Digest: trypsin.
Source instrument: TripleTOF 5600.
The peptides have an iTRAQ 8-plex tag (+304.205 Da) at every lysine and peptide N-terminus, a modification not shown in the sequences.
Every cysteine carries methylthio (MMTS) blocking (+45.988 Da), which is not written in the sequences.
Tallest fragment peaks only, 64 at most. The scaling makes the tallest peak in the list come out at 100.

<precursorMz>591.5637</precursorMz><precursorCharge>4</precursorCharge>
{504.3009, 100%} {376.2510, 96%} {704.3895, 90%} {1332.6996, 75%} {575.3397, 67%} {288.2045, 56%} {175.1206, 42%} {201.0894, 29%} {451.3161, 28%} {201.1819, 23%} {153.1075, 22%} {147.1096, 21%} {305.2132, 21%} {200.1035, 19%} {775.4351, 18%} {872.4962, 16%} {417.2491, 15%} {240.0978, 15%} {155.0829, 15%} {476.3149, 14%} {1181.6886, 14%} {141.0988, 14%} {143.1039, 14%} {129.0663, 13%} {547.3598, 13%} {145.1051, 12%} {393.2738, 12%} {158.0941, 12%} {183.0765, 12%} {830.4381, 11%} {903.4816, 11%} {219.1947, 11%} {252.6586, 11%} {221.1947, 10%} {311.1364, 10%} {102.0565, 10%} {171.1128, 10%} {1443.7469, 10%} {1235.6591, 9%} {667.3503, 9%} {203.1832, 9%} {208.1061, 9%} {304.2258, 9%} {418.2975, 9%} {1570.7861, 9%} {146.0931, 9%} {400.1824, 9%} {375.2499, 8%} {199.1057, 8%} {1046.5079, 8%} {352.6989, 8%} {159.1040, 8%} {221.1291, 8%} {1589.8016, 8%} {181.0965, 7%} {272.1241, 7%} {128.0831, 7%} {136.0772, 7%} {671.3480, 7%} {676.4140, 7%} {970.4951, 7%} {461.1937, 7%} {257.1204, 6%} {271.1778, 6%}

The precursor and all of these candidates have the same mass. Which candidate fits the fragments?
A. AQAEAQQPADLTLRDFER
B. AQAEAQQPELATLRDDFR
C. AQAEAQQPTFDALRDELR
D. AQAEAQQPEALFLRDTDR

The answer is C.

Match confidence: secure, 99%
Peak annotations: 102.0565 is E immonium, 158.0941 is y1-NH3, 175.1206 is y1, 183.0765 is internal-AE-H2O, 200.1035 is internal-QA, 201.0894 is internal-AE, 271.1778 is y2-NH3, 272.1241 is internal-AEA, 288.2045 is y2, 305.2132 is whole tag, 376.2510 is b1, 400.1824 is internal-QAEA, 417.2491 is y3, 476.3149 is a2, 504.3009 is b2, 547.3598 is a3, 575.3397 is b3, 671.3480 is y5-NH3, 704.3895 is b4, 775.4351 is b5, 830.4381 is y14^2, 872.4962 is y7, 903.4816 is b6, 970.4951 is y8-NH3, 1235.6591 is y10, 1332.6996 is y11, 1443.7469 is y12-NH3, 1570.7861 is y13-H2O